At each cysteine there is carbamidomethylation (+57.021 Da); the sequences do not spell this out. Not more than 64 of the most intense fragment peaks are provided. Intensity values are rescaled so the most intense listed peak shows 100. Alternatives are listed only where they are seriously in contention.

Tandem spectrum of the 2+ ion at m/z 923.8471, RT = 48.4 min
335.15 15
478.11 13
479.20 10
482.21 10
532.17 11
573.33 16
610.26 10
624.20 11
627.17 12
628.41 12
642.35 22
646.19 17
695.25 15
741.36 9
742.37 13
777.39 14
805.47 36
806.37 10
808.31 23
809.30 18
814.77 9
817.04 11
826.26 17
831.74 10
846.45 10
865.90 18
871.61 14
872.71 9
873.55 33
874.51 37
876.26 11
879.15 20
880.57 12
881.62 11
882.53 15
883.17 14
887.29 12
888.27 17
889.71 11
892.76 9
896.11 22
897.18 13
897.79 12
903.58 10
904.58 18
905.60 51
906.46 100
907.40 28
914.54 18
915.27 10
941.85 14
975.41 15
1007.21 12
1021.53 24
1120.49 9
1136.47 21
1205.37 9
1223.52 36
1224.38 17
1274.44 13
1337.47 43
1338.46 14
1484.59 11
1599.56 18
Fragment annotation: a_3 or y_3 = 335.15, y_4 or a_4 = 482.21, b_5 = 624.20, y_5 = 642.35, y_6 = 805.47, y_6 M+1 = 806.37, b_7-18 = 808.31, b_7 = 826.26, y_14^2 = 880.57, y_7 = 906.46, y_7 M+1 = 907.40, y_8 = 1021.53, y_9 = 1136.47, b_10 = 1205.37, y_10 = 1223.52, y_10 M+1 = 1224.38, y_11 = 1337.47, y_11 M+1 = 1338.46, y_12 = 1484.59, b_13 or y_13 = 1599.56
Potential peptides:
* SCDFNSDDTYCFSTK (0.99)
Mods: only the fixed ones
Chemical formula: C76H107N19O31S2
Calculated monoisotopic mass: 1845.6822 Da
Precursor error: -1.4 ppm
Matched intensity: 42%
Measured neutral mass: 1845.680 Da

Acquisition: The proteins had been digested by trypsin. Peptides were fragmented with CID. Fragment masses are of low resolution, good to about 0.5 m/z.